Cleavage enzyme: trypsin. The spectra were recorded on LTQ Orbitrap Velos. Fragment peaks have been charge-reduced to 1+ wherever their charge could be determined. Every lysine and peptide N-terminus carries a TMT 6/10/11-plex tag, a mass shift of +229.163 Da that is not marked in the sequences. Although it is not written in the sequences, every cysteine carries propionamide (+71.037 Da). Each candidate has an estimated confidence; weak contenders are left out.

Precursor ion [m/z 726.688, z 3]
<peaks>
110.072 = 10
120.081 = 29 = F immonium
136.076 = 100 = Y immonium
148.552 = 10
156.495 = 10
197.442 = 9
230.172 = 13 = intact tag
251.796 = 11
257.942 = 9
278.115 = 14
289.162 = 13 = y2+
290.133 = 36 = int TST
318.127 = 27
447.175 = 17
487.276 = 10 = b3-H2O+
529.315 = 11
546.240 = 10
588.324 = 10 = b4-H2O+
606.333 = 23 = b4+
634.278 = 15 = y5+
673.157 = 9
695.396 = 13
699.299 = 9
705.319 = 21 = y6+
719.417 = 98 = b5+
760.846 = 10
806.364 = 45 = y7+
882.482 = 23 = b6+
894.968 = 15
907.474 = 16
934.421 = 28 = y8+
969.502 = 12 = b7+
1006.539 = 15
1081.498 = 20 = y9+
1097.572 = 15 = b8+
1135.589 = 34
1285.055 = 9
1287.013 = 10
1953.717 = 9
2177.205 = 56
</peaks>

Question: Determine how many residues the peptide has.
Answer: Length: 17 residues.

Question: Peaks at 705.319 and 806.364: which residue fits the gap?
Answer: It works out to 101.045, which fits threonine (T) (residue mass 101.048).

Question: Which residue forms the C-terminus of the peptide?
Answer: Arginine, written R.

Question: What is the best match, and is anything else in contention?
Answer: STSTLYSQFQTAESENR (confidence 0.99)

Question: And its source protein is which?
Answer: Myotubularin-related protein 5 (Sbf1, Q6ZPE2), residues 1746 to 1762.